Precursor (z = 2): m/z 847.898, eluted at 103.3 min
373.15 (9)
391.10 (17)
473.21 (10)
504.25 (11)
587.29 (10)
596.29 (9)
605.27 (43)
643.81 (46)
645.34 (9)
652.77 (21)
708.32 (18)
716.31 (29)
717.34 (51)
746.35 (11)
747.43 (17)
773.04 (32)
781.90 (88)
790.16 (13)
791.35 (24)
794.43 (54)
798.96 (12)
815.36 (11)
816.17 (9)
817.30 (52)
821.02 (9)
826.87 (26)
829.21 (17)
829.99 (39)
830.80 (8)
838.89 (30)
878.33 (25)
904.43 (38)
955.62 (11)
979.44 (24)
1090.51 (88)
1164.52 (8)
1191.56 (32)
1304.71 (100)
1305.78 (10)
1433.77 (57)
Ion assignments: {"391.10": "y(3) +EEN", "504.25": "y(4) +L", "605.27": "y(5) +T", "791.35": "y(7) +GE", "878.33": "y(8) +S", "979.44": "y(9) +T", "1164.52": "y(11) +NA", "645.34": "b(4)", "817.30": "b(6) +AT", "904.43": "b(7) +S", "1090.51": "b(9) +GE", "1191.56": "b(10) +T", "1304.71": "b(11) +L", "1433.77": "b(12) +E", "373.15": "y(3)-H2O", "587.29": "y(5)-H2O", "716.31": "b(5) or y(6)-H2O", "838.89": "prec-H2O 2+", "1305.78": "b(11) M+1"}
Candidate peptides:
1. (+229.16)-TAENATSGETLEEN | 0.99
PTMs: a TMT 6/10/11-plex tag on the N-terminus | Molecular formula: C65[13C]4H112N17[15N]O31 | Calculated mass: 1693.7845 Da | Cleavages seen: 9 of 13

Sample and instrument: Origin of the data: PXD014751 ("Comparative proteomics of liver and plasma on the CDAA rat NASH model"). The sample derives from Rattus norvegicus. Proteolysis was carried out with trypsin. Precursors were fragmented using CID; instrument: Orbitrap Fusion Lumos. Expect fragment mass errors of up to 0.5 m/z.